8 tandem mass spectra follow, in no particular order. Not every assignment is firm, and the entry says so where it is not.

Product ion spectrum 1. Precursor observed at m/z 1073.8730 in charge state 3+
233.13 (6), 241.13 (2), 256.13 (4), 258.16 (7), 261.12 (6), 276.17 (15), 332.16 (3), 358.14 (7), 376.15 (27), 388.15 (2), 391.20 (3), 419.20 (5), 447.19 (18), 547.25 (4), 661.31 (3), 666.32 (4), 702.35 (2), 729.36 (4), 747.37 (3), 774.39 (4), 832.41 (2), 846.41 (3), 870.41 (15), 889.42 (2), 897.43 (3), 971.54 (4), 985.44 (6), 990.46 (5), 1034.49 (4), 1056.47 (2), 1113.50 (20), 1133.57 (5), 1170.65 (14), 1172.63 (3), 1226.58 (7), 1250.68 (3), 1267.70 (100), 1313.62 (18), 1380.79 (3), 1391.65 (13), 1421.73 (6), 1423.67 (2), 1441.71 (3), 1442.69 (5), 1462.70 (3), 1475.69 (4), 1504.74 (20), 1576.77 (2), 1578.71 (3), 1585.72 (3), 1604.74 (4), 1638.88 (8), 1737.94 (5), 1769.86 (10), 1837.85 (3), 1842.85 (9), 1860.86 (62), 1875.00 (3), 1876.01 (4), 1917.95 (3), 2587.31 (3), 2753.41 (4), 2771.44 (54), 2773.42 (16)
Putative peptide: DPYAPSMIMVTHHVEEIPPGFTHVLMIR at M+2, fairly high
Molecular formula: C146H225N37O39S3
Protein's organism: Streptomyces rimosus
Measured neutral mass: 3218.597 Da (M+2 peak)
Annotation: 233.13 (int. PY-CO), 256.13 (int. APS), 261.12 (int. PY), 332.16 (int. PYA), 358.14 (b3-H2O), 376.15 (b3), 419.20 (a4), 447.19 (b4), 1170.65 (y10), 1250.68 (y11-NH3), 1267.70 (y11), 1380.79 (y12), 1421.73 (y25++), 1638.88 (y14), 1737.94 (y15), 1837.85 (b16), 1875.00 (y16), 1876.01 (y16 isotope), 2587.31 (y22), 2753.41 (y24-H2O), 2771.44 (y24)

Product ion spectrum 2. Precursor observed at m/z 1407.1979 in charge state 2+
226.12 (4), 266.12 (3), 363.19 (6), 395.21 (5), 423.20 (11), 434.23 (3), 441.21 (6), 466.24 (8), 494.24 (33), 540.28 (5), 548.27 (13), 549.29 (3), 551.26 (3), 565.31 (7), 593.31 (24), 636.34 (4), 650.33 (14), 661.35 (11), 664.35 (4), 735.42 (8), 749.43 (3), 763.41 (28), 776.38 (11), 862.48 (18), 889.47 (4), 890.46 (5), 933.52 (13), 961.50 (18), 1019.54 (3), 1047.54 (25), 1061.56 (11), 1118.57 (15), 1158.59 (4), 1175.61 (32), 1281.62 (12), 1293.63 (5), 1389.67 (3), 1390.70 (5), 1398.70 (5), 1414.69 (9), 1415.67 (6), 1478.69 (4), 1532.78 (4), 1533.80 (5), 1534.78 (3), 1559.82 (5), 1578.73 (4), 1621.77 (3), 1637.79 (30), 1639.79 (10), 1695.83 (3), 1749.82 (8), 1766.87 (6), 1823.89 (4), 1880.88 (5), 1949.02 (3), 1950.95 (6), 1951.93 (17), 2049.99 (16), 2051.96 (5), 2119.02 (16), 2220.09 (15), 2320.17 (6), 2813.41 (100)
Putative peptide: VEGHAVGIVANQPMQ[+0.9840]YAGTLDINASEK, medium; VEGHAVGIVANQ[+0.9840]PMQYAGTLDINASEK, very low; VEGHAVGIVAN[+0.9840]QPMQYAGTLDINASEK, very low
Protein's organism: Streptomyces rimosus
Measured neutral mass: 2812.381 Da
Annotation (first sequence): 226.12 (int. QP), 266.12 (int. GHA), 363.19 (y3), 395.21 (a4), 423.20 (b4), 434.23 (y4), 466.24 (a5), 494.24 (b5), 548.27 (y5), 565.31 (a6), 593.31 (b6), 650.33 (b7), 661.35 (y6), 735.42 (a8), 763.41 (b8), 776.38 (y7), 862.48 (b9), 889.47 (y8), 933.52 (b10), 1047.54 (b11), 1118.57 (y11), 1158.59 (b12-NH3), 1175.61 (b12), 1281.62 (y12), 1398.70 (parent-NH3++), 1532.78 (b15), 1621.77 (y15-NH3), 1695.83 (b16), 1749.82 (b17-NH3), 1766.87 (b17), 1823.89 (b18), 1880.88 (y17), 1951.93 (y18), 2320.17 (y22)

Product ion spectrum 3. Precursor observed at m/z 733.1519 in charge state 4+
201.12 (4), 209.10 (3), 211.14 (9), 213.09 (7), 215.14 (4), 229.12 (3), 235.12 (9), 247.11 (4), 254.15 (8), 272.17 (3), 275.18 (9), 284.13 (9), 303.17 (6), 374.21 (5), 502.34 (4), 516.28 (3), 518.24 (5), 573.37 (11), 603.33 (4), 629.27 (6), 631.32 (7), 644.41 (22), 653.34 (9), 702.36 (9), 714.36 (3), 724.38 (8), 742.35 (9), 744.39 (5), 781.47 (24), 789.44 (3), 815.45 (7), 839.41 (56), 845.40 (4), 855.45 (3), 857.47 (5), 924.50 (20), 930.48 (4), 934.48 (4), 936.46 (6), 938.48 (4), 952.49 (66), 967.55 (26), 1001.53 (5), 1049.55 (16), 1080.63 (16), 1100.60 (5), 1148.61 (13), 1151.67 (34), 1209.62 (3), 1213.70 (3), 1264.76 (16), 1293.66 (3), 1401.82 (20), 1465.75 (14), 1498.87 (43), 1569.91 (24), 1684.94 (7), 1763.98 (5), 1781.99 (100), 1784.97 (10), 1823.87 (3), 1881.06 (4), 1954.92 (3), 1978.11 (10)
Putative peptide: PLYAAHADLPVPDAPHLALWHAATLLR, high
Molecular formula: C138H209N37O34
Protein's organism: Streptomyces rimosus
Measured neutral mass: 2928.578 Da
Annotation: 201.12 (int. DL-CO), 209.10 (int. AH), 211.14 (b2), 213.09 (int. PD), 215.14 (int. TL), 229.12 (int. DL), 235.12 (int. PH), 284.13 (int. PDA), 374.21 (b3), 502.34 (y4), 516.28 (b5), 518.24 (int. PDAPH), 573.37 (y5), 631.32 (int. PDAPHL), 644.41 (y6), 653.34 (b6), 724.38 (b7), 781.47 (y7), 839.41 (b8), 924.50 (a9), 934.48 (b9-H2O), 952.49 (b9), 967.55 (y8), 1049.55 (b10), 1080.63 (y9), 1148.61 (b11), 1151.67 (y10), 1264.76 (y11), 1401.82 (y12), 1498.87 (y13), 1569.91 (y14), 1684.94 (y15), 1763.98 (y16-H2O), 1781.99 (y16), 1881.06 (y17), 1978.11 (y18)

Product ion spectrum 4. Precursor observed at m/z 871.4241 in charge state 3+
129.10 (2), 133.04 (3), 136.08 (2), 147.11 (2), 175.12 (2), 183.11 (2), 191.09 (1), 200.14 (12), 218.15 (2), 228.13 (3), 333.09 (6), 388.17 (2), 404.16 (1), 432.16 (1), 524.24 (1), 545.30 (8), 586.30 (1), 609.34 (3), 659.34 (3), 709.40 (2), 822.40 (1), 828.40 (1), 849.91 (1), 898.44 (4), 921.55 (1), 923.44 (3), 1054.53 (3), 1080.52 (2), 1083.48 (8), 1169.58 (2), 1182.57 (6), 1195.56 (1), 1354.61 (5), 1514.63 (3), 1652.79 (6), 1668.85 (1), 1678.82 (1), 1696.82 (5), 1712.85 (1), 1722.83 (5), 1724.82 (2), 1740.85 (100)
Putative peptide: EVRPQVLVTYDDN[+0.9840]GGYGHPDHIK at M+2, fairly high
Molecular formula: C115H172N32O38
Protein's organism: Streptomyces rimosus
Measured neutral mass: 2611.250 Da (M+2 peak)
Annotation: 129.10 (y1-H2O), 136.08 (immonium Y), 147.11 (y1), 609.34 (y5), 709.40 (b6), 921.55 (b8), 1080.52 (y10), 1182.57 (y21-H2O++), 1195.56 (y11)

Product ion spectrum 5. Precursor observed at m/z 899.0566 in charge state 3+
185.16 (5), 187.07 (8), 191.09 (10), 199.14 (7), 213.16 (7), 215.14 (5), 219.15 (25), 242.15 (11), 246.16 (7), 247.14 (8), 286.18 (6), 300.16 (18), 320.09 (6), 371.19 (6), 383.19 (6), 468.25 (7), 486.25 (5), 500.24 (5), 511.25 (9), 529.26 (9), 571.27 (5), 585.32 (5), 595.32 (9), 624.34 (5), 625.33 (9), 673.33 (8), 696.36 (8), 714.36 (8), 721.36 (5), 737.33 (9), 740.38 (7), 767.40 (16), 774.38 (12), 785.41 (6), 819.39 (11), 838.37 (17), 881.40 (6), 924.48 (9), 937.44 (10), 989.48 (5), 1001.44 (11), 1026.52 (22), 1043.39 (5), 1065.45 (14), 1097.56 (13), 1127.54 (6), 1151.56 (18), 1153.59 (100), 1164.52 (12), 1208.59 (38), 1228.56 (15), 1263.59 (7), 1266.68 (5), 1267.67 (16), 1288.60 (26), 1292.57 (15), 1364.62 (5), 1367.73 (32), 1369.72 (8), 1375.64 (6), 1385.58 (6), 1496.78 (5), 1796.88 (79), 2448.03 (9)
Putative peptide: FVC[+57.0215]TTDADHNQIGSFYTGAM[+15.9949]SEAR at M+1, fairly high; FVC[+57.0215]TTDADHN[+0.9840]QIGSFYTGAM[+15.9949]SEAR, very low
Molecular formula: C113H168N32O41S2
Protein's organism: Streptomyces rimosus
Measured neutral mass: 2694.148 Da (M+1 peak)
Annotation (first sequence): 219.15 (a2), 246.16 (y2), 247.14 (b2), 673.33 (y7-CH4SO), 737.33 (y7), 774.38 (y8-CH4SO), 838.37 (y8), 937.44 (y9-CH4SO), 1001.44 (y9), 1228.56 (y12-CH4SO), 1292.57 (y12), 1385.58 (b12-NH3), 2448.03 (y22)

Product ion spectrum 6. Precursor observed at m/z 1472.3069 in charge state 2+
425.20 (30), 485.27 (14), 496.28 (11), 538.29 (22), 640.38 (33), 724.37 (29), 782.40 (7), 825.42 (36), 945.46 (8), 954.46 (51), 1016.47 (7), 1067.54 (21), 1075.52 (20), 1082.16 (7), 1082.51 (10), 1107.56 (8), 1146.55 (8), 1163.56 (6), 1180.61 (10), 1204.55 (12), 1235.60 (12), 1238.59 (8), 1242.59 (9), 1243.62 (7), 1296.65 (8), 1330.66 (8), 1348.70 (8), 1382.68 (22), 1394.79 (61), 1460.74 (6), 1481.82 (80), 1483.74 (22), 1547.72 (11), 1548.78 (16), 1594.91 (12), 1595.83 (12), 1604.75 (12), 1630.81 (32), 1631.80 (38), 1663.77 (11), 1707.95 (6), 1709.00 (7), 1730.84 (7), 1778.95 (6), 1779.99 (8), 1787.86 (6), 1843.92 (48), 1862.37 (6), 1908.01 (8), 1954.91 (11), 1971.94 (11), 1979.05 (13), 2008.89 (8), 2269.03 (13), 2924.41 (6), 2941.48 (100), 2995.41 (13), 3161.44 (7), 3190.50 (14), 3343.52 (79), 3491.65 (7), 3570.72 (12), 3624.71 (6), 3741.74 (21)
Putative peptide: SSAQDLLTFAEALISPGTAAVTGVPSAPLR at M+3, low; VLQIVEGTNQIQRMVIARHLVGPESR, very low
Measured neutral mass: 2942.599 Da (M+3 peak)
Annotation (first sequence): 640.38 (y6), 945.46 (b9-H2O), 1146.55 (b11-NH3), 1163.56 (b11), 1330.66 (b13-NH3), 1460.74 (b14)

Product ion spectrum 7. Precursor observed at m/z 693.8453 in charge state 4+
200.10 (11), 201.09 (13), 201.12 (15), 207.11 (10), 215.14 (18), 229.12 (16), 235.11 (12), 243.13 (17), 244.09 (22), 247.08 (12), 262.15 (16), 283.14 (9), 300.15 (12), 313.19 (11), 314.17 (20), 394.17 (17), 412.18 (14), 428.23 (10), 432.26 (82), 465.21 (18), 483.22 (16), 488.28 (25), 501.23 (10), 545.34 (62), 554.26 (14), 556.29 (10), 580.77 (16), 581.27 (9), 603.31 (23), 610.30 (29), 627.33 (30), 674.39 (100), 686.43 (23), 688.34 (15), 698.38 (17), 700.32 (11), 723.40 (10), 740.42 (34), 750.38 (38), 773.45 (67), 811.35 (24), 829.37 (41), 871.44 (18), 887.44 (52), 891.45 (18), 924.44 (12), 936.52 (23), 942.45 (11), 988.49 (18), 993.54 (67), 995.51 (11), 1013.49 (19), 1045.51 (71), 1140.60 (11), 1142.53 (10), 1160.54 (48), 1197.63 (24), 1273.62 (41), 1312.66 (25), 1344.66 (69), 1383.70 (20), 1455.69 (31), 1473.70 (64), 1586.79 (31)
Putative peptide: QWLQALMDQAIEALDGTHFDLAER at M+1, fairly high
Molecular formula: C122H187N33O39S
Protein's organism: Streptomyces rimosus
Measured neutral mass: 2771.352 Da (M+1 peak)
Annotation: 200.10 (int. QA), 201.09 (int. EA), 201.12 (int. LD-CO), 215.14 (int. IE-CO), 229.12 (int. LD), 243.13 (int. IE), 244.09 (int. DQ), 247.08 (int. MD), 300.15 (int. ALD), 313.19 (int. LQA), 314.17 (int. AIE), 428.23 (b3), 488.28 (y4), 556.29 (b4), 580.77 (y10++), 603.31 (y5), 610.30 (b5-NH3), 627.33 (b5), 740.42 (b6), 750.38 (y6), 887.44 (y7), 942.45 (y17-NH3++), 988.49 (y8), 1045.51 (y9), 1160.54 (y10), 1273.62 (y11), 1344.66 (y12), 1455.69 (y13-H2O), 1473.70 (y13), 1586.79 (y14)

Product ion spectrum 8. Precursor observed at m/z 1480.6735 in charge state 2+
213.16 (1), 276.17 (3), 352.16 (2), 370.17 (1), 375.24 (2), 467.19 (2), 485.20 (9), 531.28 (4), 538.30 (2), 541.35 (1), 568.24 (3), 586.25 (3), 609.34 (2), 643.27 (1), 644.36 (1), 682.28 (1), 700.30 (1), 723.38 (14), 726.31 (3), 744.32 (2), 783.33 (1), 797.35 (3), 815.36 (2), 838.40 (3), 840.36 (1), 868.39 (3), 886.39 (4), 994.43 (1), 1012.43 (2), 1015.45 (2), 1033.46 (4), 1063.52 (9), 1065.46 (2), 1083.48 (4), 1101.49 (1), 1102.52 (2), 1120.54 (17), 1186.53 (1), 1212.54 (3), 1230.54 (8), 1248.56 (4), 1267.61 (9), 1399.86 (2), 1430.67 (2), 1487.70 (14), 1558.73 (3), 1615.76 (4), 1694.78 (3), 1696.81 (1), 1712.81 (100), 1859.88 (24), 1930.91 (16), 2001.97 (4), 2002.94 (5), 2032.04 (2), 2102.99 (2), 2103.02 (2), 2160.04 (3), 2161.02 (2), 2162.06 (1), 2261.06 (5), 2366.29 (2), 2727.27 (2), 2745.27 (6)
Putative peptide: GGTPGGGTDTGTAAFPGAGYFGPGADNAYVTR, high
Molecular formula: C129H186N36O45
Protein's organism: Streptomyces rimosus
Measured neutral mass: 2959.332 Da
Annotation: 276.17 (y2), 352.16 (b5-H2O), 370.17 (b5), 375.24 (y3), 485.20 (int. PGGGTD), 538.30 (y4), 609.34 (y5), 682.28 (b9-H2O), 700.30 (b9), 723.38 (y6), 783.33 (b10-H2O), 838.40 (y7), 840.36 (b11-H2O), 1012.43 (b13-H2O), 1063.52 (y10), 1083.48 (b14-H2O), 1101.49 (b14), 1120.54 (y11), 1230.54 (b15-H2O), 1248.56 (b15), 1267.61 (y12), 1430.67 (y13), 1487.70 (y14), 1558.73 (y15), 1615.76 (y16), 1712.81 (y17), 1859.88 (y18), 1930.91 (y19), 2102.99 (y21), 2160.04 (y22), 2261.06 (y23), 2727.27 (y29-H2O), 2745.27 (y29)

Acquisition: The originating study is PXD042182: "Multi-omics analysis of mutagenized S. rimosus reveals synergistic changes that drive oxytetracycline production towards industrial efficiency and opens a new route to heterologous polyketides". In terms of species, the sample is from Streptomyces rimosus subsp. rimosus. Proteins were proteolysed with trypsin. Run on Q Exactive HF. The peak lists were processed by MaxQuant, which moves fragments of known charge to their 1+ m/z.